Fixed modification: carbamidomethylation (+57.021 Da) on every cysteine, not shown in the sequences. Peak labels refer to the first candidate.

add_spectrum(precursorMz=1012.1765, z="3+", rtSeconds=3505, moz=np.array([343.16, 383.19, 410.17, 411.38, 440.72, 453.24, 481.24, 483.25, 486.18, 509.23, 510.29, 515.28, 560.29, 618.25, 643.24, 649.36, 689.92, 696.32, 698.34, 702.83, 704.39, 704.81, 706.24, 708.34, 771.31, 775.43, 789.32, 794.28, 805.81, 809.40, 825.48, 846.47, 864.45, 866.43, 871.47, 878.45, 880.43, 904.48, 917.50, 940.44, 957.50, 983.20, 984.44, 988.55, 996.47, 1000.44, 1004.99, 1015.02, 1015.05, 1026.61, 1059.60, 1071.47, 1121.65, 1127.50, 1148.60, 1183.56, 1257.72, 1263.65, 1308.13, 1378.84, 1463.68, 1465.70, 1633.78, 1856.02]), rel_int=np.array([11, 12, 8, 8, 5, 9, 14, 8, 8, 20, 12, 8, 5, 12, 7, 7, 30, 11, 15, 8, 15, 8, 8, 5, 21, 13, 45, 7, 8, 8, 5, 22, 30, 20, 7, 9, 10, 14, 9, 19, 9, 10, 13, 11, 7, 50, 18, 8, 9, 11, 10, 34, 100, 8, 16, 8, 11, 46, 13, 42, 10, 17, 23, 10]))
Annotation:
704.39 y8
775.43 y9
846.47 y10
917.50 y11
988.55 y12
1059.60 y13
1263.65 y31(2+)
410.17 b4
509.23 b5
1015.02 y26-18(2+)
481.24 a5
Matches:
1. (pyro)-QSNPVPPSTPSSASSAAAAAAAAAAAAAAAATAATK | low, 60%
2. anything else | low, 40%
Observed mass: 3033.508 Da

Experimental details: Organism(s): Arabidopsis thaliana. Recorded for this sample: extract: IgG bead affinity purification, in-gel tryptic digest. Digest: trypsin. Data acquired on maXis.